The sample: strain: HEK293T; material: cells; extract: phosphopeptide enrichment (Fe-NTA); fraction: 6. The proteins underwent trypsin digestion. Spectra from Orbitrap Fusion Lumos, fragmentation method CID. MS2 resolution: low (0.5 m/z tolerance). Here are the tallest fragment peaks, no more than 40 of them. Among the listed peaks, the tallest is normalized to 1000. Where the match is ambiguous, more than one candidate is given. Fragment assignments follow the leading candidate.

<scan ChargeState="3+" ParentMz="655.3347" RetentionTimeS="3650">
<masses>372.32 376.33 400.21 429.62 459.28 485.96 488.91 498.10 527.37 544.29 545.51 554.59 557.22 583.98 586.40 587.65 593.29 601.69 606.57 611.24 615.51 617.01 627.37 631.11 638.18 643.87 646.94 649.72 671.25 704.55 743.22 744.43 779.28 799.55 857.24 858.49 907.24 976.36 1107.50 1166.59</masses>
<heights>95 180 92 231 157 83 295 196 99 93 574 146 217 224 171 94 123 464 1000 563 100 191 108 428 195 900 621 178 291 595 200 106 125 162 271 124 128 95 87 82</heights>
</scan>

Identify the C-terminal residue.
Residue: lysine (K).

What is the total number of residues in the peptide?
Residues: 12.

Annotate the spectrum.
704.55 [b10^2] | 545.51 [b8-H2O^2] | 611.24 [b9^2] | 488.91 [b7-H2O^2] | 671.25 [y9^2] | 857.24 [y4] | 557.22 [y2] | 743.22 [y3] | 498.10 [b7^2] | 376.33 [y1] | 459.28 [y2-H3PO4] | 554.59 [b8^2] | 907.24 [b6] | 779.28 [b5] | 593.29 [y7^2] | 372.32 [y3^2] | 976.36 [b7-H2O] | 544.29 [y7-H3PO4^2] | 1107.50 [b8]

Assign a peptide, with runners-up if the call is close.
[TMT6plex]-YTEGVQSLNWT[Phospho]K[TMT6plex] (99%)

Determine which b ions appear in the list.
b5, b6, b7, b8, b9 and b10.

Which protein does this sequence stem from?
FACT complex subunit SPT16 (SUPT16H, Q9Y5B9), residues 893 to 904.

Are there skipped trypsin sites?
None.